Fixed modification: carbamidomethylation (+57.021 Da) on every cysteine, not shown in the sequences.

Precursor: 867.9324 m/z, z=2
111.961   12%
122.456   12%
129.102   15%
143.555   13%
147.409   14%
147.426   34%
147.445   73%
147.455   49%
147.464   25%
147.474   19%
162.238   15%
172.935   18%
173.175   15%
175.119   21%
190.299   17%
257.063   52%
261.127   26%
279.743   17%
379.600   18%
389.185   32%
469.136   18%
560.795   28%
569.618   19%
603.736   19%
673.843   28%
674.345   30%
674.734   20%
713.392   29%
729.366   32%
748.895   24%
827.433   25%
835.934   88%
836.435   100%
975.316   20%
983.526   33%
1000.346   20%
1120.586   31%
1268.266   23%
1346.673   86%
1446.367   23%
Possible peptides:
1. M[Oxidation]LQPEHGVNPAEIQR | 0.99
Chemical formula: C73H119N23O24S
Matched intensity: 49%
Measured neutral mass: 1733.850 Da
Ions assigned: 175.12 -> y1, 261.13 -> b2, 389.19 -> b3, 560.80 -> y10++, 673.84 -> y12++, 674.35 -> y12++ M+1, 713.39 -> y6, 729.37 -> y13-NH3++, 827.43 -> y7, 835.93 -> parent-CH4SO++, 836.44 -> parent-CH4SO++ M+1, 983.53 -> y9, 1120.59 -> y10, 1346.67 -> y12

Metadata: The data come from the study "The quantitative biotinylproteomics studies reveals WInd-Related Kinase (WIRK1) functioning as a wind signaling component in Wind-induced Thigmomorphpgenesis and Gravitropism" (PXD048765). The sample was taken from Arabidopsis thaliana. Experimental condition: material: aerial parts; treatment: wind 4 m/s for 5 min; genotype: MKK2-TurboID transgenic. The spectra were recorded on Orbitrap Fusion Lumos.